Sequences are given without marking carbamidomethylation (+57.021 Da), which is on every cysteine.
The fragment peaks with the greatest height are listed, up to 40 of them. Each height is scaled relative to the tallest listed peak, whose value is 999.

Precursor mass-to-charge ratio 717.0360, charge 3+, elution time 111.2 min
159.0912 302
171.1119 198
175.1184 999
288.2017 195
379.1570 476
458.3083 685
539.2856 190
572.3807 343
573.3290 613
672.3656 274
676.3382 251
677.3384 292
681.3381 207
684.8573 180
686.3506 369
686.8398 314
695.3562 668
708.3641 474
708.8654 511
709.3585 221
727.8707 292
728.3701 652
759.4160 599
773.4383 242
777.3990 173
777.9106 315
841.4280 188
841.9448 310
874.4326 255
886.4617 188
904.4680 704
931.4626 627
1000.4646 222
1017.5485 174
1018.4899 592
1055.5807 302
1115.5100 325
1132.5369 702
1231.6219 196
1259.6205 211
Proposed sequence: TKTELVTMINSGDWDGLLR 99%
Mods: none; Chemical formula: C93H153N25O31S; Theoretical neutral mass: 2148.0885 Da; Error: -1.1 ppm; Explained intensity: 51%; Bonds covered: 11 of 18; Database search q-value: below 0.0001; From protein: Mannose-6-phosphate isomerase (BATR1942_15780, A0ABM5M1M9); Species: Bacillus atrophaeus; Stretches of unproven order: T1-L5, V6-T7, W14-D15, G16-L17
Marked peaks:
- y1, 175.12
- y2, 288.20
- y4, 458.31
- y6, 759.42
- y7, 874.43
- y8, 931.46
- y9, 1018.49
- y10, 1132.54
- b5, 573.33
- b7, 773.44
- b8, 904.47
- b9, 1017.55
- y10-NH3, 1115.51
- b8-H2O, 886.46
- b13-H2O++, 686.84
- GL internal, 171.11
- Imm-W, 159.09

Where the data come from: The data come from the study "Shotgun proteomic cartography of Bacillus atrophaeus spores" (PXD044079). Sample from Bacillus atrophaeus ATCC 9372. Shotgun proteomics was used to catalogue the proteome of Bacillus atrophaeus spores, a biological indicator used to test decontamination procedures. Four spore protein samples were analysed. The sample: strain: ATCC 9372; material: spores; extract: SDS-PAGE single band, trypsin digest. The proteins were cleaved with trypsin. Instrument of acquisition: Q Exactive HF.